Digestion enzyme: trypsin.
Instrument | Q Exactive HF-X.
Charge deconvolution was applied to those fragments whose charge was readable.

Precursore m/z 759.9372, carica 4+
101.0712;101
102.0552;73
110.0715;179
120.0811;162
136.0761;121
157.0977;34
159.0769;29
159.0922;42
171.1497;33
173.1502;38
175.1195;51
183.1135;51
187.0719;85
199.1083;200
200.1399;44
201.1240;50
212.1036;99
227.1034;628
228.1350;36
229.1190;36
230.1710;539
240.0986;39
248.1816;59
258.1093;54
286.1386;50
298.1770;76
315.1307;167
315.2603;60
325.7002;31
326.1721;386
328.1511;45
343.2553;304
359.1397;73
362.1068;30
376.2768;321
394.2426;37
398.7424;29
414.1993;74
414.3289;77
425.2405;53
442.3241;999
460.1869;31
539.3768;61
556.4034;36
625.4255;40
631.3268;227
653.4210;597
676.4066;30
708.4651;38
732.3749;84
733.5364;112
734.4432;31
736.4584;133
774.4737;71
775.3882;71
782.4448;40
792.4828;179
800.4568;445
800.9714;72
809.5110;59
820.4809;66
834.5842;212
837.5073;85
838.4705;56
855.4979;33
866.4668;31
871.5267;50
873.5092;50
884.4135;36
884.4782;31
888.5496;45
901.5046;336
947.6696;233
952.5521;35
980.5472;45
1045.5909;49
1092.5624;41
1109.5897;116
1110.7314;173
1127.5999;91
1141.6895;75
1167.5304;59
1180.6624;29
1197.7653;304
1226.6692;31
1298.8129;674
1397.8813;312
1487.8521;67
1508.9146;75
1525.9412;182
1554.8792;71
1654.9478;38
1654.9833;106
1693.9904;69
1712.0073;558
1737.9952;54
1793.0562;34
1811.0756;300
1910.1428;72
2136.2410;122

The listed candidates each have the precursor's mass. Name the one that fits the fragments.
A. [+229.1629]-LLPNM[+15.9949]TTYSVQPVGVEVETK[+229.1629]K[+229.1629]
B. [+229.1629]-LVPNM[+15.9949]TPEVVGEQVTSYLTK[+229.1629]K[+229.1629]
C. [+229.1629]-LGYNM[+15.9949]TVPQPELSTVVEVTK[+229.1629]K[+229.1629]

[+229.1629]-LVPNM[+15.9949]TPEVVGEQVTSYLTK[+229.1629]K[+229.1629], labeled B. In terms of matched b and y ions, the counts are 4 for A, 22 for B and 5 for C.

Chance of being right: 99%
Labelled peaks: 101.0712 [Q immonium]; 102.0552 [E immonium]; 136.0761 [Y immonium]; 157.0977 [int(VG)]; 159.0769 [int(GE-CO)]; 183.1135 [int(VT-H2O)]; 187.0719 [int(GE)]; 199.1083 [int(TP)]; 200.1399 [int(QV-CO)]; 201.1240 [int(VT)]; 212.1036 [int(PN)]; 227.1034 [int(PE)]; 228.1350 [int(QV)]; 229.1190 [int(EV)]; 230.1710 [tag ion]; 240.0986 [int(EQ-H2O)]; 258.1093 [int(EQ)]; 286.1386 [int(VGE)]; 315.1307 [int(GEQ)]; 315.2603 [a1]; 326.1721 [int(PEV)]; 328.1511 [int(TPE)]; 343.2553 [b1]; 359.1397 [int(PNM[+15.9949])]; 376.2768 [y1]; 414.1993 [int(VGEQ)]; 414.3289 [a2]; 425.2405 [int(PEVV)]; 442.3241 [b2]; 460.1869 [int(PNM[+15.9949]T)]; 539.3768 [b3]; 625.4255 [a4]; 653.4210 [b4]; 733.5364 [y2]; 736.4584 [b5-CH4SO]; 782.4448 [b5-H2O]; 800.4568 [b5]; 834.5842 [y3]; 837.5073 [b6-CH4SO]; 873.5092 [a6]; 884.4782 [b6-NH3]; 901.5046 [b6]; 947.6696 [y4]; 980.5472 [b7-H2O]; 1109.5897 [b8-H2O]; 1110.7314 [y5]; 1127.5999 [b8]; 1197.7653 [y6]; 1226.6692 [b9]; 1298.8129 [y7]; 1397.8813 [y8]; 1508.9146 [y9-NH3]; 1525.9412 [y9]; 1654.9833 [y10]; 1693.9904 [y11-H2O]; 1712.0073 [y11]; 1793.0562 [y12-H2O]; 1811.0756 [y12]; 1910.1428 [y13]; 2136.2410 [y15]